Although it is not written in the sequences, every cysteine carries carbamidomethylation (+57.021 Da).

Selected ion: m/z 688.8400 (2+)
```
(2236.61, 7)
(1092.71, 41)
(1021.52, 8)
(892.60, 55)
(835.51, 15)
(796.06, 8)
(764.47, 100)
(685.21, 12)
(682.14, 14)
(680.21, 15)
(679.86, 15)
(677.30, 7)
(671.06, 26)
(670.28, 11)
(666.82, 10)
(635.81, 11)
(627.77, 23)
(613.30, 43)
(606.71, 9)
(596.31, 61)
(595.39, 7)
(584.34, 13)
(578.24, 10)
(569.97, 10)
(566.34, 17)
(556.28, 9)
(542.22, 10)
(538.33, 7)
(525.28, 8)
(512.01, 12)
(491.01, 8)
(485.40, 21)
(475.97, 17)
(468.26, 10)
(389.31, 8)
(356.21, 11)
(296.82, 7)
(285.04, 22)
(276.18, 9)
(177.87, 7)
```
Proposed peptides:
1. NAVAEGAPYDLTR (prob. 99%)
Mods: none
Chemical formula: C59H93N17O21
Calculated mass: 1375.6732 Da
Bonds covered: 7 of 12
Source protein: Formylmethanofuran dehydrogenase subunit E domain-containing protein (dnm_057640, A0A975BQA2)
Neutral mass: 1375.665 Da
What each peak is: 276.18: y2, 285.04: b3, 356.21: b4, 389.31: y3, 468.26: b5-NH3, 485.40: b5, 525.28: b6-NH3, 542.22: b6, 595.39: b7-H2O, 596.31: y11(2+) or b7-NH3, 613.30: b7, 680.21: precursor-H2O(2+), 764.47: y6, 835.51: y7, 892.60: y8, 1021.52: y9, 1092.71: y10

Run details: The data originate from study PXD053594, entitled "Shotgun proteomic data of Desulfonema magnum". The sample was obtained from Desulfonema magnum str. Montpellier. The study asks how the sulfate-reducing Desulfobacteraceae family achieves its broad substrate range, using proteogenomics of six representative species grown on many substrates. This dataset holds shotgun proteomes of Desulfonema magnum cells grown with different single organic substrates (aliphatic acids and aromatic compounds), one run per substrate here. Sample conditions: material: cells; medium: p-cresol; extract: whole-cell lysate, in-solution tryptic digest (shotgun). Proteins were cut into peptides with trypsin. The experiment used Bruker Daltonics amaZon series as its mass spectrometer. Fragment masses are of low resolution, good to about 0.5 m/z.